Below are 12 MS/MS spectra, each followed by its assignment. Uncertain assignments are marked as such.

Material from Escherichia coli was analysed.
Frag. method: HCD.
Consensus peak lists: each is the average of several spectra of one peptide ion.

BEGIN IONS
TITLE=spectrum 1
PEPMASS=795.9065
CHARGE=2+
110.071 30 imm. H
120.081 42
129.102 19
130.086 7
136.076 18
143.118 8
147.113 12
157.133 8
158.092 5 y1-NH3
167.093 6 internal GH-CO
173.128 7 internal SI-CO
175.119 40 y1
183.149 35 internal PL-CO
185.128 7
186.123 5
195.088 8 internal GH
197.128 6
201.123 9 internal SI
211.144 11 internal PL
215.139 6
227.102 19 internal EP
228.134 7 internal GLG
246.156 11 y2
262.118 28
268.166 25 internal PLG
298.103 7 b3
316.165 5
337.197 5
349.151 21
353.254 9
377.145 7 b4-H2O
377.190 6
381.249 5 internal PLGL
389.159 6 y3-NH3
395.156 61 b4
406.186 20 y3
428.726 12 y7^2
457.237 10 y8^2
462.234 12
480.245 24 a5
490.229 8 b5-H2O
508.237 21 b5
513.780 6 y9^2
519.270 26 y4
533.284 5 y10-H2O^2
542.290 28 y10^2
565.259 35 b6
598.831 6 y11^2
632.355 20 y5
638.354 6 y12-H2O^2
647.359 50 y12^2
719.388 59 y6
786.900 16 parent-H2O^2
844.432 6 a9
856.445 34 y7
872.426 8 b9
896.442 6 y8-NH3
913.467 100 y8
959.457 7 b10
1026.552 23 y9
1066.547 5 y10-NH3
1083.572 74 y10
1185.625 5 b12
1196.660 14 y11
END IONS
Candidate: Q(-17.03)GEPLGLGHSILC(+57.02)AR, 99%

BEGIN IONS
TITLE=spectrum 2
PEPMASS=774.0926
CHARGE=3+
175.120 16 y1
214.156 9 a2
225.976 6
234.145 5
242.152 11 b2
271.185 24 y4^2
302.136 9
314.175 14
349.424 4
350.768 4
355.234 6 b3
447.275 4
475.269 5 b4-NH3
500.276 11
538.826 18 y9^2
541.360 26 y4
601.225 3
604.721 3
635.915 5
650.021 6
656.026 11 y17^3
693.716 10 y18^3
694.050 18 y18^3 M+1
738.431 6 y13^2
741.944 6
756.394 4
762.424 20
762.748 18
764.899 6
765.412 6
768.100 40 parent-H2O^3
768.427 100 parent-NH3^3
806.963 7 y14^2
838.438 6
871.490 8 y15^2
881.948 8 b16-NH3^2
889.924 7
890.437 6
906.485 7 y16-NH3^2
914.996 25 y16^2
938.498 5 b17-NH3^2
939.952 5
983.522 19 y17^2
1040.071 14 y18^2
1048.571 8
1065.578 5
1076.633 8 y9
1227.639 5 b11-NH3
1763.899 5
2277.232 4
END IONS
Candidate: QLIHSEHGKVDGHLLDLPRR, 90%

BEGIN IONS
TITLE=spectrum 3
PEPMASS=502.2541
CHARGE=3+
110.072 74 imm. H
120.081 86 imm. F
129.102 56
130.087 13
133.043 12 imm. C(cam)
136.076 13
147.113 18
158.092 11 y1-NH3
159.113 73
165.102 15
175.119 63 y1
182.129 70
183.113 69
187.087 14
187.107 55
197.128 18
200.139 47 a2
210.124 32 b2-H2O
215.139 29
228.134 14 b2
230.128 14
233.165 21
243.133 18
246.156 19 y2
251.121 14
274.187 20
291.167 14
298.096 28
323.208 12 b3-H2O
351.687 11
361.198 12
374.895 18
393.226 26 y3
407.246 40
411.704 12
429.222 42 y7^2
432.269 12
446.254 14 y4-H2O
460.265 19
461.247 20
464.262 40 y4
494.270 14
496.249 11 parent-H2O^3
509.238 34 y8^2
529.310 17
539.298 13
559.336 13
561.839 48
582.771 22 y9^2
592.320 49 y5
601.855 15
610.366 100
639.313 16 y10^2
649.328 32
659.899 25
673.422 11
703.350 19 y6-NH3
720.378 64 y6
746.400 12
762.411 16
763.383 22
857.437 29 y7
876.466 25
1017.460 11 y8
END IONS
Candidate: QVLFC(+57.02)HQQAFAR, 99%

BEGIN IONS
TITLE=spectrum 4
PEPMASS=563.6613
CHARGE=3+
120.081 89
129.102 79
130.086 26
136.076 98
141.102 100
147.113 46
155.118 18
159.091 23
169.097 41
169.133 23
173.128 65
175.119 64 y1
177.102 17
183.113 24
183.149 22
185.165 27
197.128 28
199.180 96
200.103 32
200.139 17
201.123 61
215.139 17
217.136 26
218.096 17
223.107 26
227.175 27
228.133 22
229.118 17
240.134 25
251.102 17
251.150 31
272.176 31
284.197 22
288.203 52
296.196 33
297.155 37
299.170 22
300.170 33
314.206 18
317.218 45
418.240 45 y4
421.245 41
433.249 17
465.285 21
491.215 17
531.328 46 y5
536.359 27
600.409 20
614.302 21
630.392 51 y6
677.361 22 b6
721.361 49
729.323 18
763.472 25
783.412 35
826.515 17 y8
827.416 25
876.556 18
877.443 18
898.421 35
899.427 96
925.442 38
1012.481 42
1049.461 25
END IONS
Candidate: PSHLEIVSPVVIGSVR, 90%

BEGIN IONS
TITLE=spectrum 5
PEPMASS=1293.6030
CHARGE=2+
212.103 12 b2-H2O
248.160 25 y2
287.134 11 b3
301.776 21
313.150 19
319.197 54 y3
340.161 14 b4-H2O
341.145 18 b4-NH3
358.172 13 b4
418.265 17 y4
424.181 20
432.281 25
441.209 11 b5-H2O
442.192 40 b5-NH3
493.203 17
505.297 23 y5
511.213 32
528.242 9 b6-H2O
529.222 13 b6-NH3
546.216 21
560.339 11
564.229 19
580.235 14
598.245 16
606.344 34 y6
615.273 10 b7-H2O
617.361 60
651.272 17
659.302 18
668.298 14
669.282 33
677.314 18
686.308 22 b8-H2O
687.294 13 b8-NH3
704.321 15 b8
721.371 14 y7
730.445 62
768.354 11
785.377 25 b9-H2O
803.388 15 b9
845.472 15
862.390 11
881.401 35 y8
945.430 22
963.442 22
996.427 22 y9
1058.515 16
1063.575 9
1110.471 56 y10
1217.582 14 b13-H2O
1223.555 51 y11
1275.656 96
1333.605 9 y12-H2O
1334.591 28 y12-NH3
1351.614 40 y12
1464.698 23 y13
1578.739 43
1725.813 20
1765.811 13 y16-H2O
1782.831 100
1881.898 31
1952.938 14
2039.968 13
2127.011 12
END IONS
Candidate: QTGATSSAVGFN(+0.98)IQLNDC(+57.02)DTSVATK, 99%

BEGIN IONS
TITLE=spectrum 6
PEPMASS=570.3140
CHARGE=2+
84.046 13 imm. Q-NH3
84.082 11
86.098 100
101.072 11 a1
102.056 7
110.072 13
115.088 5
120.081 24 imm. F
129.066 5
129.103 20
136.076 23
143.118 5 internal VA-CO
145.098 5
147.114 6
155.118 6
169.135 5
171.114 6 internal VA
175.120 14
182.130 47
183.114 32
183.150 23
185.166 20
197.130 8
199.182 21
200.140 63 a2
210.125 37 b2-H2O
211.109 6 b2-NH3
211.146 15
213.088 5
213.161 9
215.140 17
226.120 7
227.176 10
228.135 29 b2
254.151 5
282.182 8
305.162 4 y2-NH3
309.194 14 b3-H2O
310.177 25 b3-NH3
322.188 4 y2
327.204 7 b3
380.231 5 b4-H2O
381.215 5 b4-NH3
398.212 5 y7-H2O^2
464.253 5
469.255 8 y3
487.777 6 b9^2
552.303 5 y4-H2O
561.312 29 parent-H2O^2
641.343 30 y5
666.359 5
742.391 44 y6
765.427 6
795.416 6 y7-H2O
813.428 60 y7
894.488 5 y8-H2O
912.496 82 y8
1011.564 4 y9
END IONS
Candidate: QVVATATFRF, 99%

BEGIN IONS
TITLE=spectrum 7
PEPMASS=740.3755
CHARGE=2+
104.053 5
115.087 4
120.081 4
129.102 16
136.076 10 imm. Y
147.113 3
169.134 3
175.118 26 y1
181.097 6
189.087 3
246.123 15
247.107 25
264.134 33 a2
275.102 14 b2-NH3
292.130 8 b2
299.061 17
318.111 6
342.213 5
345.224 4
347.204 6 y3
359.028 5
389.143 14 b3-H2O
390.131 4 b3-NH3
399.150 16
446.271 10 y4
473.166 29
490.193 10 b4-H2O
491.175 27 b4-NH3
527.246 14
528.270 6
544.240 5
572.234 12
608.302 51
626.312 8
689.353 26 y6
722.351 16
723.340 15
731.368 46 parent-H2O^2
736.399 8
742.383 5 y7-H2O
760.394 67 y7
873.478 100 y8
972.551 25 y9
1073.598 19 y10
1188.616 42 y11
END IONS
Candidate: QYDTVLANEVTAR, 99%

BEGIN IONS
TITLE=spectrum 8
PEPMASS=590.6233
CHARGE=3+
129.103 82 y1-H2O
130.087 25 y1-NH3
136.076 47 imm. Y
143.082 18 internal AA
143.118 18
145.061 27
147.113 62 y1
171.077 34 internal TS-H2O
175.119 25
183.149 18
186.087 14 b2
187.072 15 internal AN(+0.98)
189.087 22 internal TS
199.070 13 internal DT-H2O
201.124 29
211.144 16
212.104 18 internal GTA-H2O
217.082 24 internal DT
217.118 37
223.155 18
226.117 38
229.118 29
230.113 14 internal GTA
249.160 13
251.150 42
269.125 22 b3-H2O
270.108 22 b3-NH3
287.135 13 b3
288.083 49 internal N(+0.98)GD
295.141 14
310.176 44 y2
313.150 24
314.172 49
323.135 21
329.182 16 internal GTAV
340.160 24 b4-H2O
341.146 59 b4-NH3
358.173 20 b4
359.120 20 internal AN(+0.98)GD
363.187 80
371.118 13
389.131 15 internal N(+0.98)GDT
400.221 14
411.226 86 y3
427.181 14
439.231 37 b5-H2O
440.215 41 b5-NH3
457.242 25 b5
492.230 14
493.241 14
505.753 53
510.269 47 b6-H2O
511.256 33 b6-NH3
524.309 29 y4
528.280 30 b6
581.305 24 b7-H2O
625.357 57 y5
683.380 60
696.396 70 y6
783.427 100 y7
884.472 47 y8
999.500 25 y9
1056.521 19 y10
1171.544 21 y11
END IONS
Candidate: QGTAVAAN(+0.98)GDTSATITYK, 99%

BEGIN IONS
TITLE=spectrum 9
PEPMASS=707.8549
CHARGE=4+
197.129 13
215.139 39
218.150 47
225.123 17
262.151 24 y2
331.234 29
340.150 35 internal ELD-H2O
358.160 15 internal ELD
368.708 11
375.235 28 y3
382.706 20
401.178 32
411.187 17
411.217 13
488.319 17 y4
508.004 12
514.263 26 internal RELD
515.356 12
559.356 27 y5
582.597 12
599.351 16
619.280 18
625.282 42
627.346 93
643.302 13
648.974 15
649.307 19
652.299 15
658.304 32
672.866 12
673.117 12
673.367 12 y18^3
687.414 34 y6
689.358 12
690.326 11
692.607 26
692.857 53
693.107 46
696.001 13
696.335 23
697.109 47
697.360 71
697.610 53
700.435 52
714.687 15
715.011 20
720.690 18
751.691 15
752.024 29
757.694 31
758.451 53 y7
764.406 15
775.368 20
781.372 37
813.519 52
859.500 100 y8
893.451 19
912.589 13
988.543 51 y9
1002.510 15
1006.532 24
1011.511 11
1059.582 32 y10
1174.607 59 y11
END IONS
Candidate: PTS(+79.97)AFGGIIAFNRELDAETAQAIISR, 45% or PT(+79.97)SAFGGIIAFNRELDAETAQAIISR, 40%

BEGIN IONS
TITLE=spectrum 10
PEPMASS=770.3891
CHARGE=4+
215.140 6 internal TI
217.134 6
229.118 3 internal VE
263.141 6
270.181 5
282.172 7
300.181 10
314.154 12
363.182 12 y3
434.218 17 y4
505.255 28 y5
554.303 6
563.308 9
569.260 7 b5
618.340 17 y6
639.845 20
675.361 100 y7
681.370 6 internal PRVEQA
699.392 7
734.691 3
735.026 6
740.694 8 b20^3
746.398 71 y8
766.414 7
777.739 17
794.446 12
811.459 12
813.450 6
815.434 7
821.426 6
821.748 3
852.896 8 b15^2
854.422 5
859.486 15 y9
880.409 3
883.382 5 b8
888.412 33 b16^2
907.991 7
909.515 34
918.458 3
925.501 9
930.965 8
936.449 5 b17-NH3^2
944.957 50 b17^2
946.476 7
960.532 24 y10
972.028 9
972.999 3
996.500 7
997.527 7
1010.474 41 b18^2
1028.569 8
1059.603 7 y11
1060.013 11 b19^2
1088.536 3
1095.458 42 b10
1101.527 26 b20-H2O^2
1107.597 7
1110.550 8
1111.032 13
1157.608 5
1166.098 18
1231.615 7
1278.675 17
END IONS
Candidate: Q(-17.03)AEKEGQEPDPRVEQALMVTIAGIAAGMR, 99%

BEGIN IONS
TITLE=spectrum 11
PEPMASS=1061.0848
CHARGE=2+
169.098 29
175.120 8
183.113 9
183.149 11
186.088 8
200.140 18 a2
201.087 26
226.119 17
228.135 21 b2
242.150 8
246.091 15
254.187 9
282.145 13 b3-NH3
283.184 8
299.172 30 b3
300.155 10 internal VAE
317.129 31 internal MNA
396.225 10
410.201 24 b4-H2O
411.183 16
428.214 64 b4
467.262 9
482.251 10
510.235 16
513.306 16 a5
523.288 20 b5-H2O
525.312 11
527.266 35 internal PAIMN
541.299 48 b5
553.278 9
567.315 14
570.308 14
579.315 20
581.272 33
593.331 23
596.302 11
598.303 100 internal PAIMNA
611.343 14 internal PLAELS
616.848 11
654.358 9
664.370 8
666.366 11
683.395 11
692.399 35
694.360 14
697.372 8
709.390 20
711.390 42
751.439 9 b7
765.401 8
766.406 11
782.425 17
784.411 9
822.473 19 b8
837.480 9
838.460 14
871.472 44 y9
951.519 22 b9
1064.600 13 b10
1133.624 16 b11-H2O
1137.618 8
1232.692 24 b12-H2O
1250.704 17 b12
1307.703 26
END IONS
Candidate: QVAEIPLAELSVPAIMNAIAA, 90%

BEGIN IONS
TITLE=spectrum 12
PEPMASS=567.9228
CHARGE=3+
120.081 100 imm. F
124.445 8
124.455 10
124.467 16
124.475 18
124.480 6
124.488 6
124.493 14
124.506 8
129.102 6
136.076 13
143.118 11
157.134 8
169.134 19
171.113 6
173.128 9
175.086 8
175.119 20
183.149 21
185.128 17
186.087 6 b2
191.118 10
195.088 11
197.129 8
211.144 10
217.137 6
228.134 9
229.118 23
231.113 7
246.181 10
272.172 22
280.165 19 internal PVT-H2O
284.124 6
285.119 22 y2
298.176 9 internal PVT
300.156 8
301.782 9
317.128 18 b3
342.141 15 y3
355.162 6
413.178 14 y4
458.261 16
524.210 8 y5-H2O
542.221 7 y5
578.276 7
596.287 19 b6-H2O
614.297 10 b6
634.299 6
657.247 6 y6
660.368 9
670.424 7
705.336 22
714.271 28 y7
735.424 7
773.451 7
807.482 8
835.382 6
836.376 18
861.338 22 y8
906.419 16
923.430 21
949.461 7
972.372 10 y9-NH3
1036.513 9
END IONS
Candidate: QGMPVTVQFGDEAGHE, 99%